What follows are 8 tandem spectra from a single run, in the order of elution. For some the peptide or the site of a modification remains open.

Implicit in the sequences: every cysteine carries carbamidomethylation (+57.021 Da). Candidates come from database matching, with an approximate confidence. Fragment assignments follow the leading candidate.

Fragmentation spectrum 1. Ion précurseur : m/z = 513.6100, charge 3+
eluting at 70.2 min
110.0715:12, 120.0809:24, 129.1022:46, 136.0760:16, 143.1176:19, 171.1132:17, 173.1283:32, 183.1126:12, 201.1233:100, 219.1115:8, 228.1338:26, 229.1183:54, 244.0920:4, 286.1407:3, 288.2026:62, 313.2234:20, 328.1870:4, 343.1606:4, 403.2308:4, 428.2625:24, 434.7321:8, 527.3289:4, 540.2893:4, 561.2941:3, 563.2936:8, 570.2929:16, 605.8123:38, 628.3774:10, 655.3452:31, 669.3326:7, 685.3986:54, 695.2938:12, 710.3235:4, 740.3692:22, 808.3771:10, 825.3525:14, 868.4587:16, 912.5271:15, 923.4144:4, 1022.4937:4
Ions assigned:
imm H 110.0715
int. VA-CO 143.1176
int. VA 171.1132
a2 201.1233
b2 229.1183
int. ADG 244.0920
int. VAD 286.1407
y2 288.2026
b3 328.1870
int. VADG 343.1606
y3 403.2308
y7^2+ 434.7321
y4 540.2893
y10-H2O^2+ 561.2941
y10^2+ 570.2929
y11^2+ 605.8123
y12^2+ 655.3452
y5 669.3326
y6 740.3692
y7 868.4587
Leading candidate: DLVADGVKAEHDLR isolated at M+1, probability 99%
Explained intensity: 56%
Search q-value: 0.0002
Protein's organism: Caenorhabditis elegans
Neutral mass: 1537.808 Da (M+1 peak)
Stretches of unproven order: D1-L2, D5-V7, L13-R14

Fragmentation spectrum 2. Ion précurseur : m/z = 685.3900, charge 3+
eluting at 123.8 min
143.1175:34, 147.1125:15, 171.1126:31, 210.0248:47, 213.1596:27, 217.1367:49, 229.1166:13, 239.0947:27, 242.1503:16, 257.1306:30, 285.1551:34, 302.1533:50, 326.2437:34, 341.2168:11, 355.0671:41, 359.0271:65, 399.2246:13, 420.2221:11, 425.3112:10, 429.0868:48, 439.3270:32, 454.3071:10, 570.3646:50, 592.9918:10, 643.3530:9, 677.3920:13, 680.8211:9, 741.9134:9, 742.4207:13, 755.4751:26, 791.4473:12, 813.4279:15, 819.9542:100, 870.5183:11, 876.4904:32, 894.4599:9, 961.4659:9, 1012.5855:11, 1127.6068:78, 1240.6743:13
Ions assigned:
a2 143.1175
y1 147.1125
b2 171.1126
int. VE 229.1166
b3 302.1533
y7-NH3^2+ 341.2168
int. IGVE 399.2246
y6 570.3646
y13^2+ 677.3920
y14^2+ 741.9134
y14^2+ isotope 742.4207
y8 755.4751
y15^2+ 791.4473
y16^2+ 819.9542
y17^2+ 876.4904
y10 1012.5855
y11 1127.6068
y12 1240.6743
Leading candidate: GLMIGVELIDEQGKPLAAAK isolated at M+1, probability 99%
Explained intensity: 49%
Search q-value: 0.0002
Protein's organism: Caenorhabditis elegans
Neutral mass: 2053.148 Da (M+1 peak)
Stretches of unproven order: G1-L2, E11-Q12, G13-K14, P15-A19

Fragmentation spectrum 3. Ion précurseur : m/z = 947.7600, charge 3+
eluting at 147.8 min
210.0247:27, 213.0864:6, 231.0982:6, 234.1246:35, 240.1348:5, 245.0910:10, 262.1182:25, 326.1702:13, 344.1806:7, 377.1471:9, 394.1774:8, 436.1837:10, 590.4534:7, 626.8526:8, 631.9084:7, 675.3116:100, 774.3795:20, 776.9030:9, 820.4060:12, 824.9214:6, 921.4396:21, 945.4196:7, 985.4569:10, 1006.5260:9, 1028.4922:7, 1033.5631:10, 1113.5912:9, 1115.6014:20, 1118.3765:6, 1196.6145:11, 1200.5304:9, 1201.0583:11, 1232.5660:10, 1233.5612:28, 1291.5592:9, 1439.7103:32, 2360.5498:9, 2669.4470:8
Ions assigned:
int. DP 213.0864
int. TE 231.0982
a2 234.1246
int. PAA 240.1348
b2-NH3 245.0910
b2 262.1182
int. TEL-H2O 326.1702
int. TEL 344.1806
b3 377.1471
y3 436.1837
y6 675.3116
y7 774.3795
y8 921.4396
y20^2+ 1232.5660
y11-H2O 1291.5592
Leading candidate: NFDPFTELM(+15.99)YEKCDIFVPAACEK isolated at M+1, probability 90%
Explained intensity: 51%
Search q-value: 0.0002
Protein's organism: Caenorhabditis elegans
Neutral mass: 2840.258 Da (M+1 peak)
Stretches of unproven order: N1-F2, P4-I15, P18-A20, C21-K23

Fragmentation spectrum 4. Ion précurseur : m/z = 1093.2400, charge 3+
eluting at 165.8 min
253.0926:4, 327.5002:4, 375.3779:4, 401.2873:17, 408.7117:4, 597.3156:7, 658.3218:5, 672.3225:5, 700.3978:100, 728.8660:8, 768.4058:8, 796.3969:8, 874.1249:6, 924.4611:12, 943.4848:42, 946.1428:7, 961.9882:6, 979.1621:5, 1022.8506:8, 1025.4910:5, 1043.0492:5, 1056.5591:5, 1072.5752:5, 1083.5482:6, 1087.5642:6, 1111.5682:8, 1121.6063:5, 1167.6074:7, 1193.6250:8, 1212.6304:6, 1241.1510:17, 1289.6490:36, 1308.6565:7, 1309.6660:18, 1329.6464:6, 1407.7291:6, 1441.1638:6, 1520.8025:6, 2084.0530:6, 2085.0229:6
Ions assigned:
int. DH 253.0926
y3 401.2873
y11^2+ 597.3156
y6 700.3978
a7 768.4058
b7 796.3969
b9 924.4611
y9 943.4848
b10 1025.4910
y10 1056.5591
b22^2+ 1167.6074
y11 1193.6250
y23^2+ 1212.6304
y24^2+ 1241.1510
y12 1308.6565
y25^2+ 1309.6660
y13 1407.7291
y14 1520.8025
b20 2084.0530
Leading candidate: VLLDSMHGATGPYISTILVDHLGADPSDLLR isolated at M+1, probability 90%
Explained intensity: 66%
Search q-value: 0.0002
Protein's organism: Caenorhabditis elegans
Neutral mass: 3276.698 Da (M+1 peak)
Stretches of unproven order: V1-M6, G11-I17, G23-D25, P26-D28, L29-R31

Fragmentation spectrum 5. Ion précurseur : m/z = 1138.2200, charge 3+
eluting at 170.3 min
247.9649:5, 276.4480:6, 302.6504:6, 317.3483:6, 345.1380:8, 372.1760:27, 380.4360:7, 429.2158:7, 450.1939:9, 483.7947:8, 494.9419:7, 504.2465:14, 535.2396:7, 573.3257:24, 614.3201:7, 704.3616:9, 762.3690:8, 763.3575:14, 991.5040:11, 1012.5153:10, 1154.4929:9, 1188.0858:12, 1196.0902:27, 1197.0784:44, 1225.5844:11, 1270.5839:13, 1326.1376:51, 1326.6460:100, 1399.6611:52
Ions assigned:
int. MSPL 429.2158
y5 573.3257
b6 614.3201
y6 704.3616
y9 991.5040
y21^2+ 1196.0902
y23^2+ 1326.1376
y23^2+ isotope 1326.6460
y24^2+ 1399.6611
Leading candidate: AVTDQVFPYPLNMTDEQKETLGMVMSPLEK isolated at M+1, probability 55%; alternatively AVTDQ(+0.98)VFPYPLNMTDEQKETLGMVMSPLEK, probability 5%; alternatively other, probability 40%
Neutral mass: 3411.638 Da (M+1 peak)

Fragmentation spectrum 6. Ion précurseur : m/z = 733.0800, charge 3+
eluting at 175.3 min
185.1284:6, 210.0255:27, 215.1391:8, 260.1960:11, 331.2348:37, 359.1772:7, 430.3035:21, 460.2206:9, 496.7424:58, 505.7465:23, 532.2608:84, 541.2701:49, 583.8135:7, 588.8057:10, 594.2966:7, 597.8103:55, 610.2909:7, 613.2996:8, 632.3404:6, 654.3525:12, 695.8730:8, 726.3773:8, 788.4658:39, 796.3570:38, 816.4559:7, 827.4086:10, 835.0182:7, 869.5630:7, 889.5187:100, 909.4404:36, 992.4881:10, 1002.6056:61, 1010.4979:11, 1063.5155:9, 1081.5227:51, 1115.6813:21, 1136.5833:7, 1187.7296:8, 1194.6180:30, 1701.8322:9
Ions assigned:
int. AL 185.1284
int. LT 215.1391
y2 260.1960
y3 331.2348
int. NML 359.1772
y4 430.3035
int. LTNM 460.2206
b10-H2O^2+ 496.7424
b10^2+ 505.7465
b11-H2O^2+ 532.2608
b11^2+ 541.2701
b12-H2O^2+ 588.8057
b12^2+ 597.8103
b6 610.2909
b13^2+ 654.3525
b14-H2O^2+ 695.8730
y7 788.4658
b8 796.3570
b16^2+ 827.4086
y8 889.5187
b9 909.4404
b10-H2O 992.4881
y9 1002.6056
b10 1010.4979
b11-H2O 1063.5155
b11 1081.5227
y10 1115.6813
b12 1194.6180
Leading candidate: KHADASGELTALLTNMLVAIK isolated at M+1, probability 99%
Explained intensity: 88%
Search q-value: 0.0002
Protein's organism: Caenorhabditis elegans
Neutral mass: 2196.218 Da (M+1 peak)
Stretches of unproven order: K1-S6, G7-E8, N15-M16, I20-K21

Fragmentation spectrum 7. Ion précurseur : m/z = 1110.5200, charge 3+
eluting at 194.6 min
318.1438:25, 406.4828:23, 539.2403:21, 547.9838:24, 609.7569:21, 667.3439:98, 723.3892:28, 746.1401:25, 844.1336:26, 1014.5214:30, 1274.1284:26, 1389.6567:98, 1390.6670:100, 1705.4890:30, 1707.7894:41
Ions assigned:
int. PGY 318.1438
b5-NH3 539.2403
y5 667.3439
y8 1014.5214
y11 1389.6567
y11 isotope 1390.6670
Leading candidate: QAENLLANDFYAGSQPGYPDYLSFPFFEK isolated at M+1, probability 35%; alternatively QAEN(+0.98)LLANDFYAGSQPGYPDYLSFPFFEK, probability 10%; alternatively QAENLLAN(+0.98)DFYAGSQPGYPDYLSFPFFEK, probability 10%; alternatively other, probability 45%
Neutral mass: 3328.538 Da (M+1 peak)

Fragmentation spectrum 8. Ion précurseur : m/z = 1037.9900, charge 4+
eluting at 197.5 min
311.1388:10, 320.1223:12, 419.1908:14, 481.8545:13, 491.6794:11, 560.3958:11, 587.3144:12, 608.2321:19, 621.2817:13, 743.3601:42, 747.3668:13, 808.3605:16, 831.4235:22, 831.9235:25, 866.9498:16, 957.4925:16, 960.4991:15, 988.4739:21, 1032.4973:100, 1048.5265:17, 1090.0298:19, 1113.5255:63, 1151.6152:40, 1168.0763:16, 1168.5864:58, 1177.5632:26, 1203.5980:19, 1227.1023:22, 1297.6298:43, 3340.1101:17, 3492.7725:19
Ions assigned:
b2 311.1388
y6 743.3601
b6-H2O 808.3605
y15^2+ 831.4235
y15^2+ isotope 831.9235
y16^2+ 866.9498
y8 957.4925
y21^2+ 1113.5255
y22^2+ 1177.5632
y23^2+ 1227.1023
Leading candidate: YFWETVYSPYMEVVQYSGDAAGSFATQLTISHAICR isolated at M+1, probability 90%
Explained intensity: 34%
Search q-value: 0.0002
Protein's organism: Caenorhabditis elegans
Neutral mass: 4147.931 Da (M+1 peak)
Stretches of unproven order: Y1-F2, W3-V13, Y16-A20, G22-L28, T29-I30, S31-R36

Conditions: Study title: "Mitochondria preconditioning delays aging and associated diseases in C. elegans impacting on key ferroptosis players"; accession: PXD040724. Sample source (organism): Caenorhabditis elegans. The sample: material: whole worms; extract: tryptic digest of worm lysate. The proteins had been digested by trypsin. Instrument for these spectra: Q Exactive.